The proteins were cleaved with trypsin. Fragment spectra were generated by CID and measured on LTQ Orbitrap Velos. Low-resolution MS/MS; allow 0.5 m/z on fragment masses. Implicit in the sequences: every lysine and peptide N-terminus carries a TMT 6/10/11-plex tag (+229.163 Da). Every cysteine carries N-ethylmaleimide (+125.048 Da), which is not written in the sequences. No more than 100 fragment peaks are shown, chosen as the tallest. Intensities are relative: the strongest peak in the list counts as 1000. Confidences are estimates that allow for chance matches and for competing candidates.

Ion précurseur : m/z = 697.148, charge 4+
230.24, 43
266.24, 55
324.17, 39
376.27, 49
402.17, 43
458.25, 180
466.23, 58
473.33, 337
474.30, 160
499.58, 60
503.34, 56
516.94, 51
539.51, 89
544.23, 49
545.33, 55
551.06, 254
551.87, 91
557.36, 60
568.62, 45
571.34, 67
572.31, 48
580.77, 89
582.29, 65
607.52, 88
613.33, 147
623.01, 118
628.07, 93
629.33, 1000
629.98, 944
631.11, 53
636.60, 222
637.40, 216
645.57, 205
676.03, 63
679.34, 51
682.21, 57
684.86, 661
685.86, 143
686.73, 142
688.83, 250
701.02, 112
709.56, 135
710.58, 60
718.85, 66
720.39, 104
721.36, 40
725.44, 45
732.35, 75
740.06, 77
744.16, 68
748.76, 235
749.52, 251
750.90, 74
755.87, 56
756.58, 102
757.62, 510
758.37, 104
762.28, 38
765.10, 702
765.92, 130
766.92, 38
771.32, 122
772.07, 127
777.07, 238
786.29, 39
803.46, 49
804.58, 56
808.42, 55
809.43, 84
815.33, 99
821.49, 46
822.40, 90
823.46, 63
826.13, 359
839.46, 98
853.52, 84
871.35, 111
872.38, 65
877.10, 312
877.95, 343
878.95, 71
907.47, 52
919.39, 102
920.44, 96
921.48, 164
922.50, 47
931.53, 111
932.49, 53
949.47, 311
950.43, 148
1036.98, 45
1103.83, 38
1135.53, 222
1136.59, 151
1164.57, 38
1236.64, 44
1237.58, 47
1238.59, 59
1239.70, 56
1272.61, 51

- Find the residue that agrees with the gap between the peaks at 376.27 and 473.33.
  The difference is 97.06, which corresponds to proline (P), residue mass 97.05.

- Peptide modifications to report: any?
  No, nothing to report.

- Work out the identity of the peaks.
  629.33 [y7 2+] | 765.10 [b10 2+] | 757.62 [y9 2+] | 826.13 [y10 2+] | 473.33 [y2] | 877.10 [b12 2+] | 949.47 [b6] | 551.06 [y10 3+] | 777.07 [y15 3+] | 1135.53 [b7] | 458.25 [b2] | 921.48 [a6] | 1136.59 [b7 iso1] | 950.43 [b6 iso1] | 613.33 [y11 3+] | 701.02 [b9 2+] | 931.53 [y4 or b6-H2O] | 720.39 [b4] | 815.33 [y16 3+] | 557.36 [b3] | 1272.61 [b8] | 803.46 [b5-H2O] | 376.27 [y1] | 821.49 [b5] | 721.36 [b4 iso1] | 1164.57 [y15 2+]

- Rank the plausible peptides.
  LDVYTQWHQQPQTTKPK
Chance of being right: 0.99